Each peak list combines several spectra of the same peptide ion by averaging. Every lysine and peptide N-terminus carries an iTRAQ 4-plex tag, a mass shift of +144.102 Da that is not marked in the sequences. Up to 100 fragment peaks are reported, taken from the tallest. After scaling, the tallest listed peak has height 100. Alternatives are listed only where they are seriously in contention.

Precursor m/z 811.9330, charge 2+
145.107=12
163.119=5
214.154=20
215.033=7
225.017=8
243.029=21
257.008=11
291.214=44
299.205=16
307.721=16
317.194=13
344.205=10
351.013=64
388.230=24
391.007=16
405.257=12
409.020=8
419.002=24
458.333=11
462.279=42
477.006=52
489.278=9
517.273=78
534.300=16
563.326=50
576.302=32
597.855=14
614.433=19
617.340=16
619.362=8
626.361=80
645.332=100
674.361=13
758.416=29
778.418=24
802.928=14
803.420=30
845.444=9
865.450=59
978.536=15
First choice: ATAEQISSQTGNK
Chance of being right: 0.99
Mods: only the fixed ones; Molecular formula: C61[13C]6H115N19[15N]2O25; Calculated monoisotopic mass: 1621.8515 Da; Order not fixed by the main ion series: A1-T2, S8-Q9
Assigned peaks: b5 = 645.332; b4 = 517.273; y7 = 865.450; y4 = 563.326; y1 = 291.214; y3 = 462.279; p-NH3++ = 803.420; b6 = 758.416; y6 = 778.418; b3 = 388.230; a5 = 617.340; y8 = 978.536; p-H2O++ = 802.928; y5-NH3 = 674.361; b2 = 317.194; whole tag = 145.107; y2 = 405.257; b7 = 845.444; a4 = 489.278

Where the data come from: The sample was taken from Plasmodium falciparum. Fragmentation technique: HCD.